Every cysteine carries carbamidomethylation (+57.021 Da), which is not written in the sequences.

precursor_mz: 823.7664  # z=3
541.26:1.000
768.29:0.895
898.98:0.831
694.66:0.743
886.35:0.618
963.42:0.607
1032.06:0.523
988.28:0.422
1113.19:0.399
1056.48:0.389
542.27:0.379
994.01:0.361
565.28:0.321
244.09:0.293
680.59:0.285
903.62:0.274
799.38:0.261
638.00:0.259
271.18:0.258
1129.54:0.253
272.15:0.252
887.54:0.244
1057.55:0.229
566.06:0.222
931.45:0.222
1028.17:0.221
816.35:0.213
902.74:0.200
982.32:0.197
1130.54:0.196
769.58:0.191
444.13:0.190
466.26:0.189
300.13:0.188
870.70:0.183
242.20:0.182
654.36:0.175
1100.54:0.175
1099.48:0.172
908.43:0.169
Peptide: LWFLHCLEGPSPTYNIPVAVR
Estimated probability: 0.90
Formula: C116H173N29O29S
Theoretical neutral mass: 2468.2675 Da
Error: +4.0 ppm
Explained intensity: 34%
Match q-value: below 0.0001
Observed mass: 2468.277 Da
Peak identities:
541.26  y5
768.29  y7
542.27  y5 isotope
565.28  y10++
271.18  y5++
1129.54  y10
931.45  y8
1130.54  y10 isotope
444.13  y4
466.26  y8++
300.13  b2
654.36  y6
1099.48  b8
908.43  b15++

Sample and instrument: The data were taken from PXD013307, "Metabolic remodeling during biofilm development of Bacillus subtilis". Species: Bacillus subtilis subsp. subtilis NCIB 3610 = ATCC 6051 = DSM 10. Sample conditions: strain: NCIB 3610; material: pellicle biofilm cells; time: 32 h. The digest was prepared with trypsin. Fragmentation: HCD. The fragment scans are low resolution (about ±0.5 m/z).